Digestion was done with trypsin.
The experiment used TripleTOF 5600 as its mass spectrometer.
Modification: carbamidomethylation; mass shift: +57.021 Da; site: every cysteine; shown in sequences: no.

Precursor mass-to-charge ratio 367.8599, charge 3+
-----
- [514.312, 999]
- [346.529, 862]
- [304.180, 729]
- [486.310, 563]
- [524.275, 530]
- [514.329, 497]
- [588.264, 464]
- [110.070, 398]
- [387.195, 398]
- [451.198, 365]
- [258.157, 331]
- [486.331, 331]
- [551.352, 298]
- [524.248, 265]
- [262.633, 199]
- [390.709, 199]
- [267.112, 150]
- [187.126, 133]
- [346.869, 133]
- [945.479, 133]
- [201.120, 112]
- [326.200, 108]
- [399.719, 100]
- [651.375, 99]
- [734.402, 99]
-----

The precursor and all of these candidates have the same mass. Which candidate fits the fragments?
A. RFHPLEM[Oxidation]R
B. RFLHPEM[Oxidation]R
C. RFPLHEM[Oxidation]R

C - RFPLHEM[Oxidation]R. Matched b and y ion counts: 5 for A, 5 for B and 8 for C.

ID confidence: firm
Assigned peaks: 110.070 (Imm-H), 201.120 (b3^2), 258.157 (y2-64), 267.112 (internal-HE), 304.180 (b2), 346.529 (p-64^3), 390.709 (b6^2), 451.198 (y3), 514.312 (b4), 588.264 (y4), 651.375 (b5), 734.402 (y6-64), 945.479 (y7)